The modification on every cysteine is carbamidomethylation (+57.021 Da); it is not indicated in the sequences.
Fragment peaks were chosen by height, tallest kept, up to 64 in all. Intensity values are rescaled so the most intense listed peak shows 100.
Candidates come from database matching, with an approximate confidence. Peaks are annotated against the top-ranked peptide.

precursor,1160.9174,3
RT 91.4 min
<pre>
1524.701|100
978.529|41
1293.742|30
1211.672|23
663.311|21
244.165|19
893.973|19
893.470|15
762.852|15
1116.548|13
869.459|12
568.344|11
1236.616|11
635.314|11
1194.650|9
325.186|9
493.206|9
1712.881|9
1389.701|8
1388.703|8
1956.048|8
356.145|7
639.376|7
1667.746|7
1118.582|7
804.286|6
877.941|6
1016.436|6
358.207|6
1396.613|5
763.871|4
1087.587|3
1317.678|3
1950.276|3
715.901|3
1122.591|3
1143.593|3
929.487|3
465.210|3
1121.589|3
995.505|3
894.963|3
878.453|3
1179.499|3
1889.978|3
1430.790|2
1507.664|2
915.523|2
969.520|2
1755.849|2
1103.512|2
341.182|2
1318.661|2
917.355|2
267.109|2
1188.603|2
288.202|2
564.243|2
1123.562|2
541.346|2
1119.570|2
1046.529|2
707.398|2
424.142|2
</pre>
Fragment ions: {"y2": 244.165, "PLN internal": 325.186, "y3-NH3": 341.182, "PEE internal": 356.145, "y3": 358.207, "EHPT internal": 465.210, "PEEH internal": 493.206, "y5": 568.344, "y6": 639.376, "y13-NH3^2": 707.398, "y13^2": 715.901, "y8": 869.459, "y16^2": 893.470, "y16^2 13C": 893.973, "y18-H2O^2": 969.520, "y18^2": 978.529, "y12": 1293.742, "y24^2": 1389.701, "y13": 1430.790, "y18": 1956.048}
Proposed peptide: (+42.01)-IWHHSFYNELRVAPEEHPTLLTEAPLNPK
Confidence: strong, 90%
PTMs: acetylation on the N-terminus
Elemental formula: C161H238N42O45
Precursor error: -9.3 ppm
Share of listed intensity explained: 40%
Precursor neutral mass: 3479.730 Da
Order taken from the database: I1-S5, F6-R11, V12-A13, P14-E16, P18-L21, T22-E23, P25-L26, P28-K29

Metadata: Sample from Homo sapiens. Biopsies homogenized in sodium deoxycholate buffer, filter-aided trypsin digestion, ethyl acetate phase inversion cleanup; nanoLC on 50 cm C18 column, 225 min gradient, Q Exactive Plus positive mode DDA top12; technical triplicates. The sample: material: colon mucosa biopsy; clinical group: rheumatoid arthritis, gastrointestinal healthy; method: label-free LC-MS/MS, Q Exactive Plus, positive DDA. enzyme=trypsin. The data were collected using HCD fragmentation.